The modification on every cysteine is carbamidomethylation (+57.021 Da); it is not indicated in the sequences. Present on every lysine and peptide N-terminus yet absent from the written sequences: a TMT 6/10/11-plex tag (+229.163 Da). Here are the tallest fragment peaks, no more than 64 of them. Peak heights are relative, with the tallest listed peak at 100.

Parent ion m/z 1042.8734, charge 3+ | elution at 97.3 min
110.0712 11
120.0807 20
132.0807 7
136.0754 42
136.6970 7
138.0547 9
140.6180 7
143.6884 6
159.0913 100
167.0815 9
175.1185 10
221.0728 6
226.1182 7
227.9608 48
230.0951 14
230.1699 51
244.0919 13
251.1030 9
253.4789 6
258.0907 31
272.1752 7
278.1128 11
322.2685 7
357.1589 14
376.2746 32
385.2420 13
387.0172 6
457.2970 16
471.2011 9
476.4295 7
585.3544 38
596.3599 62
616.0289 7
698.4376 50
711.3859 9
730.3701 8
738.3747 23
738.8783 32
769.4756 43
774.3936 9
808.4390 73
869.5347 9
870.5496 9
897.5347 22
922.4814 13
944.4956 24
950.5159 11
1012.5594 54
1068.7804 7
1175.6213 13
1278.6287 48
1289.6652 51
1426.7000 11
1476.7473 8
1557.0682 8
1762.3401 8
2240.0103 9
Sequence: VQQLAQDYNWIIFPCVNPDGYK - 0.99
PTMs: only the fixed ones
Precursor mass error: -2.1 ppm
Intensity explained: 70%
Fragment annotation:
| m/z | ion |
|---|---|
| 120.0807 | imm. F |
| 136.0754 | imm. Y |
| 159.0913 | imm. W |
| 230.0951 | internal-PC-CO |
| 230.1699 | intact tag |
| 244.0919 | internal-QD |
| 258.0907 | internal-PC |
| 278.1128 | internal-YN |
| 357.1589 | internal-PCV |
| 376.2746 | y1 |
| 457.2970 | b2 |
| 471.2011 | internal-PCVN |
| 585.3544 | b3 |
| 596.3599 | y3 |
| 698.4376 | b4 |
| 711.3859 | y4 |
| 769.4756 | b5 |
| 808.4390 | y5 |
| 869.5347 | a6 |
| 897.5347 | b6 |
| 922.4814 | y6 |
| 1012.5594 | b7 |
| 1175.6213 | b8 |
| 1278.6287 | y9 |
| 1289.6652 | b9 |

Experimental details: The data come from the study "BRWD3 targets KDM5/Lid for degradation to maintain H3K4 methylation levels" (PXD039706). Sample organism: Drosophila melanogaster. Sample conditions: material: embryos; time: 18-24 h after egg laying; extract: anti-HA immunoprecipitation; mixed conditions: BRWD3-HA IP and Oregon-R control IP, 3 replicates each. Proteins were cut into peptides with trypsin. How were the spectra acquired? On Orbitrap Fusion, using HCD.